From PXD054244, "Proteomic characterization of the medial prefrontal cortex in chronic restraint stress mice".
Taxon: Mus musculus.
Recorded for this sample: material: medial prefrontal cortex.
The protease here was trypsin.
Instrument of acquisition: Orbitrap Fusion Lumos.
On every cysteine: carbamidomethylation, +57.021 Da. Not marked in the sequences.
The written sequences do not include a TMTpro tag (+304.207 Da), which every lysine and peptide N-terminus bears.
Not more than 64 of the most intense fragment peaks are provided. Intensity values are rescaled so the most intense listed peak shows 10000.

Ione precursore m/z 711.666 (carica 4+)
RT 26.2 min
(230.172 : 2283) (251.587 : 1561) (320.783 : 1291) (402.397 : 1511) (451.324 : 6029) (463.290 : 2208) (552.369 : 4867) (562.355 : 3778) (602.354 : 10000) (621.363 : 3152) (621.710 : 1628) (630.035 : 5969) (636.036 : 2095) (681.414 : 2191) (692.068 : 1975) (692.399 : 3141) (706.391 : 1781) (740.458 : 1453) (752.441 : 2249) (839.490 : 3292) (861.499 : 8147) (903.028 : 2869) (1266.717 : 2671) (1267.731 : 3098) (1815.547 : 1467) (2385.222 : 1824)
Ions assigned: b11+++ = 602.354; y1 = 451.324; y2 = 552.369; internal-KE = 562.355; y5 = 839.490; b11++ = 903.028; y4 = 752.441; y3 = 681.414; b12+++ = 636.036
Best hit: RAPSKETTPVETVSAETK
Probability: 0.90
Other candidates: none close
Modified residues: only the fixed ones | Elemental formula: C105[13C]21H214N26[15N]6O40 | Monoisotopic mass: 2842.6222 Da | Explained intensity: 45% | Taxon: Mus musculus | Precursor neutral mass: 2842.635 Da